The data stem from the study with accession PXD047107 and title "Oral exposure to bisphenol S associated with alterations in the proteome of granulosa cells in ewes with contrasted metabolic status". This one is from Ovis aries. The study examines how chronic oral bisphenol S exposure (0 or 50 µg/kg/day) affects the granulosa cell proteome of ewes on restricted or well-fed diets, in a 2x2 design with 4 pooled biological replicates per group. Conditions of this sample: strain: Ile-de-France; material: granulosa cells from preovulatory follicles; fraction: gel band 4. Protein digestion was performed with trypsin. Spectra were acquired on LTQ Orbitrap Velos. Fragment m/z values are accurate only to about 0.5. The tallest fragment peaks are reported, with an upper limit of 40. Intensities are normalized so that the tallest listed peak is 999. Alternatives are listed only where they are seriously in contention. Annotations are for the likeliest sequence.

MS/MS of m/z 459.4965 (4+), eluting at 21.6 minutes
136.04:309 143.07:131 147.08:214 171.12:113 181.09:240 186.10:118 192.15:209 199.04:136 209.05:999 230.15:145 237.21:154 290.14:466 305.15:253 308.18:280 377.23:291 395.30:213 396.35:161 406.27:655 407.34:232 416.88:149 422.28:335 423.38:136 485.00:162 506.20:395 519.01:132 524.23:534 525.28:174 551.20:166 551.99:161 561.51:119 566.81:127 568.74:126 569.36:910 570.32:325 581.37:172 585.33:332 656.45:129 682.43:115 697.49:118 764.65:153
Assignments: y1+ +K = 147.08; y3+ +SA = 305.15; y4+ +T = 406.27; y5+ +Y = 569.36; y6+ +K = 697.49; y9++ +AVT = 485.00; y12++ +GTK[+57.0215] = 656.45; y14++ +SE = 764.65; y16+++ +AV = 566.81; b2+ +HA = 209.05; b3+ +V = 308.18; b4+ +S = 395.30; b5+ +E = 524.23; b6+ +G = 581.37; b7+ +T = 682.43; b4-H2O+ = 377.23; b5-H2O+ = 506.20; a2+ = 181.09; b3-H2O+ or b8+++ = 290.14; immonium Y = 136.04; y4+ M+1 = 407.34; b5+ M+1 = 525.28; y5+ M+1 = 570.32
Leading candidate: HAVSEGTK[+57.0215]AVTKYTSAK
Reliability: 85%
Modified residues: carbamidomethylation on K8
Formula: C79H131N23O27
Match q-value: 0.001
Residues the ladder does not order: A9-T11, S15-A16